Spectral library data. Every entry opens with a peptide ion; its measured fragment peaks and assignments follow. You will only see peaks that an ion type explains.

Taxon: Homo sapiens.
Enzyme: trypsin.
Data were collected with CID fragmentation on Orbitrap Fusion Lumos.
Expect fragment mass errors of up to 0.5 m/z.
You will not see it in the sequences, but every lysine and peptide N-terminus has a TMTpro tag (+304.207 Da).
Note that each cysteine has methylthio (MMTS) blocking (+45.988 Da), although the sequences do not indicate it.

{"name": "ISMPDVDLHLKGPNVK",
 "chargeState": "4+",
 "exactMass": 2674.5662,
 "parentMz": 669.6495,
 "data": [[418.3,7.8,"b1"],[419.3,2.1,"b1 isotope"],[451.3,15.7,"y1"],[452.2,3.4,"y1 isotope"],[501.1,20.3,"y8^3"],[538.9,82.4,"y9^3"],[550.4,6.2,"y2"],[610.3,51.2,"y11^3"],[620.3,100.0,"b11^3"],[626.0,78.8,"y6^2"],[636.3,14.7,"b3"],[637.3,4.2,"b3 isotope"],[639.1,35.9,"b12^3"],[657.0,33.1,"b9^2"],[682.4,28.8,"y7^2"],[713.3,19.3,"b10^2"],[742.6,15.2,"b15^3 or y8-17^2"],[751.2,19.9,"y8^2"],[761.5,26.0,"y4"],[762.5,7.4,"y4 isotope"],[818.5,40.8,"y5"],[819.5,13.4,"y5 isotope"],[848.4,29.3,"b5"],[849.4,15.4,"b5 isotope"],[865.0,6.5,"y10^2"],[1062.5,34.1,"b7"],[1175.6,20.0,"b8"],[1176.6,10.3,"b8 isotope"]]}
Conf.: high, 99%